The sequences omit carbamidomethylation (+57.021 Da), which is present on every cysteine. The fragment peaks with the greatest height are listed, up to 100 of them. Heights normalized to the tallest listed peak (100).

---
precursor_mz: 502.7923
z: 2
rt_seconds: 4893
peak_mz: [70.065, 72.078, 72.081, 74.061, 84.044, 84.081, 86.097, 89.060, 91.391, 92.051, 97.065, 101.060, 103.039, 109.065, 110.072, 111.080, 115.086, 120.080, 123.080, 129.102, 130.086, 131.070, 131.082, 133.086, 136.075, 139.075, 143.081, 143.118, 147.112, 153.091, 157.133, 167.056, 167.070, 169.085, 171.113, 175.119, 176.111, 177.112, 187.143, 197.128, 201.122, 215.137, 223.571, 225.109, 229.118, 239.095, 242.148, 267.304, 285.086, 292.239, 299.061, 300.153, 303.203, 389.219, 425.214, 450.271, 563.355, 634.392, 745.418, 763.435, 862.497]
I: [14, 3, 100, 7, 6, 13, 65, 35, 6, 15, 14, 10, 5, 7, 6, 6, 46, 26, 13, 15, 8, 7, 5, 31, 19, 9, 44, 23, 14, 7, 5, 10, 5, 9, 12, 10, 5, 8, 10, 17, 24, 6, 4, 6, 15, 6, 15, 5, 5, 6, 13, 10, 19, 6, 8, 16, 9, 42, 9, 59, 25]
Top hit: AAVEALFGVK
How sure: 99%
Modified residues: none
Calculated monoisotopic mass: 1003.5702 Da
Precursor mass error: -0.2 ppm
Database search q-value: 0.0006
Neutral mass: 1003.570 Da
Fragment ions: 147.112 (y1+), 303.203 (y3+), 450.271 (y4+), 563.355 (y5+), 634.392 (y6+), 763.435 (y7+), 862.497 (y8+), 143.081 (b2+), 242.148 (b3+), 129.102 (y1-H2O+), 130.086 (y1-NH3+), 745.418 (y7-H2O+), 115.086 (a2+), 143.118 (internal AV-CO), 171.113 (internal AV), 201.122 (internal VE-CO), 229.118 (internal VE), 300.153 (internal AVE), 389.219 (internal ALFG), 72.081 (imm(V)), 84.044 (imm(E-H2O)), 84.081 (imm(K-NH3)), 86.097 (imm(L/I)), 120.080 (imm(F))

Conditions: Digestion of the proteins employed trypsin. The mass spectrometer used was Q Exactive, with HCD as the fragmentation method.